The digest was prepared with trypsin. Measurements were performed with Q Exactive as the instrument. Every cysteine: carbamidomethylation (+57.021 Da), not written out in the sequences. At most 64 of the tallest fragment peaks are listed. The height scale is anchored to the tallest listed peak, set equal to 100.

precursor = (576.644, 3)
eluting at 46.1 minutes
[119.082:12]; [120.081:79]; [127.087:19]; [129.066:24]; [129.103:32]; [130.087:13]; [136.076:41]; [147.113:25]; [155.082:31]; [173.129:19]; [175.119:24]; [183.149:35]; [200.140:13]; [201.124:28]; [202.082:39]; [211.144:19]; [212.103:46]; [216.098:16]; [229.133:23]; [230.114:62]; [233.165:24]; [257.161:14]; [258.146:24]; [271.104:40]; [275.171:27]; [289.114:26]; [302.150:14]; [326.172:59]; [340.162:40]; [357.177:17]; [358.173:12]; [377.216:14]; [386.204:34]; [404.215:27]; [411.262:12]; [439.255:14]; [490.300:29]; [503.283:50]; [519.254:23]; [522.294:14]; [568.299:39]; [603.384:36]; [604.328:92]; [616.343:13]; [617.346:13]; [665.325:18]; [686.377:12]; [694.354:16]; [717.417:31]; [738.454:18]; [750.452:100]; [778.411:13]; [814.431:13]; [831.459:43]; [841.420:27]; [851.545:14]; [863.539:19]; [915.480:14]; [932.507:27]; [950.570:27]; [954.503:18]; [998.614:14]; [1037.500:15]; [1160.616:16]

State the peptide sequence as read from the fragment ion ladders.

The neutral mass of the precursor (m/z 576.644, 3+) is 1726.910 Da.

Start at 19.018 (water plus a proton) and follow the y series from the C-terminus:
y1 147.113: +128.095 = K
y2 275.171: +128.058 = Q
y3 404.215: +129.044 = E
y4 503.283: +99.068 = V
y5 604.328: +101.045 = T
y6 717.417: +113.089 = L/I
y7 831.459: +114.042 = N
y8 932.507: +101.048 = T
y10 1160.616: +228.109 = possibly D + L/I, or E + V, or M + P (order not shown)
What remains between the final y ion and the whole peptide (MH+)? 567.30 = an unresolved gap

Reading from the N-terminal end, the b series starts at a proton (1.007):
b? 129.066: +128.059 = possibly Q, or A + G (order not shown)
b? 230.114: +101.048 = T
b? 358.173: +128.059 = Q

b 358.173 plus y 1160.616 differs from the neutral mass plus two protons by 210.14 = possibly L/I + P (order not shown)

Reading, N- to C-terminus: <gap 128.059>TQ<gap 210.14><gap 228.109>TNLTVEQK (unresolved stretches are given as masses). Read L as L or I.

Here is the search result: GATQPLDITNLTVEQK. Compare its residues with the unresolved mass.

128.059 = GA (calculated 128.059)
210.14 = PL (calculated 210.137)
228.109 = DI (calculated 228.111)
Peptide mass: 1726.910 Da (calculated).

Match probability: 99%
Annotated peaks: 129.066 -> b2; 129.103 -> y1-18; 130.087 -> y1-17; 147.113 -> y1; 212.103 -> b3-18; 230.114 -> b3; 257.161 -> y2-18; 258.146 -> y2-17; 275.171 -> y2; 326.172 -> PLD internal; 340.162 -> b4-18; 357.177 -> VEQ internal; 358.173 -> b4; 386.204 -> y3-18; 404.215 -> y3; 439.255 -> PLDI internal; 503.283 -> y4; 604.328 -> y5; 665.325 -> b7-18; 717.417 -> y6; 778.411 -> b8-18; 814.431 -> y7-17; 831.459 -> y7; 915.480 -> y8-17; 932.507 -> y8; 1160.616 -> y10